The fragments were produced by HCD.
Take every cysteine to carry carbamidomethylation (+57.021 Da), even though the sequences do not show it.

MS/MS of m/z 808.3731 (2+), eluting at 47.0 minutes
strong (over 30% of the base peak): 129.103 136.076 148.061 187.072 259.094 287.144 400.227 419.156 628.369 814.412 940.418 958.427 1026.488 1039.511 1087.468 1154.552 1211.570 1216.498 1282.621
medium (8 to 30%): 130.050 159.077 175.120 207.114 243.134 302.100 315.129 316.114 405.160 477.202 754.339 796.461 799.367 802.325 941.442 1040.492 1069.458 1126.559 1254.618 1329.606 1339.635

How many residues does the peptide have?
The peptide has 15 residues.

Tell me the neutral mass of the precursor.
1614.732 Da [(m/z − 1.00728) × 2].

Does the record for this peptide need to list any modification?
Yes. To be listed: acetylation on the N-terminus.

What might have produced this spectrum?
(+42.01)-MILEERPDGAGAGEE
Conf.: 0.99
Other possibilities: nothing close

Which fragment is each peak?
148.061 y1+ | 405.160 y4+ | 802.325 y9+ | 958.427 y10+ | 1087.468 y11+ | 1216.498 y12+ | 1329.606 y13+ | 287.144 b2+ | 400.227 b3+ | 814.412 b6+ | 1026.488 b8+ | 1154.552 b10+ | 1211.570 b11+ | 1282.621 b12+ | 1339.635 b13+ | 130.050 y1-H2O+ | 259.094 y2-H2O+ | 316.114 y3-H2O+ | 940.418 y10-H2O+ | 1069.458 y11-H2O+ | 1126.559 a10+ | 1254.618 a12+ | 799.367 parent-H2O++ | 159.077 GE-CO internal | 187.072 GE internal | 243.134 LE internal | 315.129 GAGE internal

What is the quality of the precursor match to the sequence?
Referenced to the computed m/z of 808.3671, the error is +7.5 ppm.

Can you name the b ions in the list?
b2, b3, b6, b8, b10, b11, b12 and b13.

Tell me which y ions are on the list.
y1, y4, y9, y10, y11, y12 and y13.